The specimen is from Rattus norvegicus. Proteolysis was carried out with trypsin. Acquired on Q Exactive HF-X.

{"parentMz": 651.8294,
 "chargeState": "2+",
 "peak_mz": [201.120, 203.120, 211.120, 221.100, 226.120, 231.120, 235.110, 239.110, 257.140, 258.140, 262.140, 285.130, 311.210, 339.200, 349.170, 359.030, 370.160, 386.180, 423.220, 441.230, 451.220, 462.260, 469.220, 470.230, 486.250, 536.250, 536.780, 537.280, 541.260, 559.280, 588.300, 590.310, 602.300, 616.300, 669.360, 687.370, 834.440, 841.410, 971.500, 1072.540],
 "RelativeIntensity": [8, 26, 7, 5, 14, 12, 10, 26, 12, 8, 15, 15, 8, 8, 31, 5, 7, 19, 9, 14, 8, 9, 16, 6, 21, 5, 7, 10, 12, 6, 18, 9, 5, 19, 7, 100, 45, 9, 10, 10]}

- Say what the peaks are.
  262.14: y(2)+ +DK | 349.17: y(3)+ +S | 462.26: y(4)+ +I | 590.31: y(6)+ +GA | 687.37: y(7)+ +P | 834.44: y(8)+ +F | 971.50: y(9)+ +H | 486.25: y(9)++ | 1072.54: y(10)+ +T | 536.78: y(10)++ | 602.30: y(11)++ +M | 231.12: b(2)+ +VM | 469.22: b(4)+ +TH | 616.30: b(5)+ +F | 841.41: b(8)+ +PGA | 669.36: y(7)-H2O+ | 451.22: b(4)-H2O+ | 203.12: a(2)+ | 441.23: a(4)+ | 588.30: a(5)+ | 226.12: int(PGA) | 537.28: y(10)++ isotope

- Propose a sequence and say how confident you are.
  VMTHFPGAISDK
Assignment confidence: 0.99

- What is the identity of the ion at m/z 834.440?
  At m/z 834.440: y(8)+, corresponding to the last 8 residues (FPGAISDK), charge 1+.

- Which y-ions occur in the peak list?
  y2, y3, y4, y6, y7, y8, y9, y10 and y11.

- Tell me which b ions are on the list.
  b2, b4, b5 and b8.